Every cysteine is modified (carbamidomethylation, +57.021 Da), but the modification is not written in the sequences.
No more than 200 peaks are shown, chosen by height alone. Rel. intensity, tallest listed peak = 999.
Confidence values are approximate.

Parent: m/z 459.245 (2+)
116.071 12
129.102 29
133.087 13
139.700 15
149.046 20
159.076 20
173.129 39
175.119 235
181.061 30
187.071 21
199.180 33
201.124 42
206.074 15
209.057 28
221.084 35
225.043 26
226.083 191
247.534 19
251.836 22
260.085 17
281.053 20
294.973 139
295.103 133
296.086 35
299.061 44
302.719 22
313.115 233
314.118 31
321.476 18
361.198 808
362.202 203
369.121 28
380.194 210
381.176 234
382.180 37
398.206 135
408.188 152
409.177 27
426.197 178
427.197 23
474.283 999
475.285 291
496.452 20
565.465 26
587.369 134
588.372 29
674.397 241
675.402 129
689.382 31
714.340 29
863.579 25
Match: Q[Deamidated]NSLLWR (highly likely); or QN[Deamidated]SLLWR (less likely)
Modified residues: deamidation on Q1; Calculated mass: 916.4767 Da; Intensity explained: 69%; Backbone bonds with an ion: 5 of 6; Protein: Lymphotoxin-alpha (LTA, P01374); Protein's organism: Homo sapiens; Precursor neutral mass: 916.475 Da
Fragment ions, assuming the first: 175.119 y1 | 361.198 y2 | 474.283 y3 | 587.369 y4 | 674.397 y5 | 226.083 b2-H2O | 313.115 b3-H2O | 426.197 b4-H2O | 173.129 SL-CO internal | 201.124 SL internal | 314.118 b3-H2O isotope | 362.202 y2 isotope | 427.197 b4-H2O isotope | 475.285 y3 isotope | 588.372 y4 isotope | 675.402 y5 isotope

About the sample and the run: Derived from Homo sapiens. Digestion protease: trypsin. The method of fragmentation was HCD.